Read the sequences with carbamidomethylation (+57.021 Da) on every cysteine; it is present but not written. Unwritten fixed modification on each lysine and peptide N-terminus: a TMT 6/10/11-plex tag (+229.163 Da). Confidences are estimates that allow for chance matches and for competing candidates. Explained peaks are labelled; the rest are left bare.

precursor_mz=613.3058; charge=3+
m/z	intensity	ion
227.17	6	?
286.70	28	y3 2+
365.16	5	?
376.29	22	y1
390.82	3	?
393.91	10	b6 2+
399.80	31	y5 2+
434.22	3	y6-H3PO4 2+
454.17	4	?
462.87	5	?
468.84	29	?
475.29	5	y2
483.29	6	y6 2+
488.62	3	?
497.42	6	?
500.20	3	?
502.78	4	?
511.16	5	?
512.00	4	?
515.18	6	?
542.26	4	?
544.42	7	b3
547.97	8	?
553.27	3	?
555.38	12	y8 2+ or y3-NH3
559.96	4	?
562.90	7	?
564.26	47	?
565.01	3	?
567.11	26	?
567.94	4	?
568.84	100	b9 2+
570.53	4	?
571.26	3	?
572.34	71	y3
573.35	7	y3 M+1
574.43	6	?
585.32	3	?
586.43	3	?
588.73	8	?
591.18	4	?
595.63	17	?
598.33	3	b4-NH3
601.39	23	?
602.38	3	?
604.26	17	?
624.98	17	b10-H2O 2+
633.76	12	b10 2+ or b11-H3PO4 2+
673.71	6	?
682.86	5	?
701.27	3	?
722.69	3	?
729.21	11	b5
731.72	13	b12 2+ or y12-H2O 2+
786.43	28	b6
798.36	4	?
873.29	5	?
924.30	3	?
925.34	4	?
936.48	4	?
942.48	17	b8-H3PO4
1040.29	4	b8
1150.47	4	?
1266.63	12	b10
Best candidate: EANANGSS[+79.9663]PEPVK (99%)
Formula: C69[13C]8H127N18[15N]2O29P | Intensity explained: 57% | Protein: MAP7 domain-containing protein 1 (MAP7D1, Q3KQU3) | Observed mass: 1836.896 Da | Stretches of unproven order: E1-N3, A4-N5

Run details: Biological source: Homo sapiens. Sample details: strain: HEK293T; material: cells; extract: phosphopeptide enrichment (Fe-NTA); fraction: 2. Peptides were produced with trypsin as the protease. Acquired on Orbitrap Fusion Lumos with CID. Fragments were measured at unit resolution, so match them within 0.5 m/z.